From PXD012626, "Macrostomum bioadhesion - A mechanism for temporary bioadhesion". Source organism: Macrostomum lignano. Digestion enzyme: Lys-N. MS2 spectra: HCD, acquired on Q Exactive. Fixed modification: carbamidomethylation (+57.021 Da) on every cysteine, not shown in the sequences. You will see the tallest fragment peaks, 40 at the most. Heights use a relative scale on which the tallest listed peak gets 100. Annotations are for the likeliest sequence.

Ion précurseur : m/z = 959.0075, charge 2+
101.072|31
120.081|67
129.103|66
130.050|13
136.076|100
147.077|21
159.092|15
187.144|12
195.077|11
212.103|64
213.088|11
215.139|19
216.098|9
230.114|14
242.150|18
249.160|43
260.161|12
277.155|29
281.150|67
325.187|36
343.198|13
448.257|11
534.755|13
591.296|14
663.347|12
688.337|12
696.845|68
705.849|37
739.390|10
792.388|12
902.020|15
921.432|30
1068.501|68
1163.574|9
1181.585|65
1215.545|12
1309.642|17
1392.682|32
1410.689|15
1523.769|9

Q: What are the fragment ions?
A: 101.072 (immonium Q), 120.081 (immonium F), 136.076 (immonium Y), 187.144 (int TI-CO), 212.103 (int QT-H2O), 215.139 (int TI), 216.098 (int SQ), 230.114 (int QT), 242.150 (int LQ), 249.160 (int IY-CO), 277.155 (int IY), 281.150 (y2), 325.187 (int LQT-H2O), 343.198 (int LQT), 448.257 (b4), 534.755 (b9++), 591.296 (b10++), 663.347 (b6), 696.845 (b12-H2O++), 705.849 (b12++), 792.388 (b7), 921.432 (b8), 1068.501 (b9), 1163.574 (b10-H2O), 1181.585 (b10), 1309.642 (b11), 1392.682 (b12-H2O), 1410.689 (b12), 1523.769 (b13)

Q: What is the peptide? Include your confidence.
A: KATFSQEEFLQTIIYV [confident]